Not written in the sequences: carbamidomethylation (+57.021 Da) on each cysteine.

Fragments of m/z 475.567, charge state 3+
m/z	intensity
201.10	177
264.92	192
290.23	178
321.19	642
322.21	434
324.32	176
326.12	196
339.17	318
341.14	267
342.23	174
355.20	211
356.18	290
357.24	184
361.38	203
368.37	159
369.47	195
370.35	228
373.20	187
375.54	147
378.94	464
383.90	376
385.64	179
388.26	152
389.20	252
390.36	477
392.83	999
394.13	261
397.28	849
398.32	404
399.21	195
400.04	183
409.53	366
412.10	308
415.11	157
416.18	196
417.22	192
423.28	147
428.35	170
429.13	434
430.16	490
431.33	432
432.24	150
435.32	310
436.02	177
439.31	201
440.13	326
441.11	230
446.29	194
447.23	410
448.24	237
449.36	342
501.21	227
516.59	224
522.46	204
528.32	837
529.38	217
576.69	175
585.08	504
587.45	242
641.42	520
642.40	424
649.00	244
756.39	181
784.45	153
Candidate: [+27.9949]-IDHKFDLMYSK [75%]
Precursor neutral mass: 1423.679 Da
Peak labels: 264.92 y4++ | 321.19 y5++ | 378.94 y6++ | 390.36 y9+++ | 392.83 b6++ | 394.13 b3+ | 397.28 y3+ | 449.36 b7++ | 516.59 y8++ | 522.46 b4+ | 528.32 y4+ | 529.38 y4+ iso1 | 585.08 y9++ | 641.42 y5+ | 756.39 y6+ | 784.45 b6+

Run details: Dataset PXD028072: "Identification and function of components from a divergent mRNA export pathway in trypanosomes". organism=Trypanosoma cruzi Dm28c. Experimental condition: strain: Dm28c; genotype: wild type. The proteins were cleaved with trypsin. The peptides were measured on LTQ Orbitrap XL ETD. Fragments were measured at unit resolution, so match them within 0.5 m/z.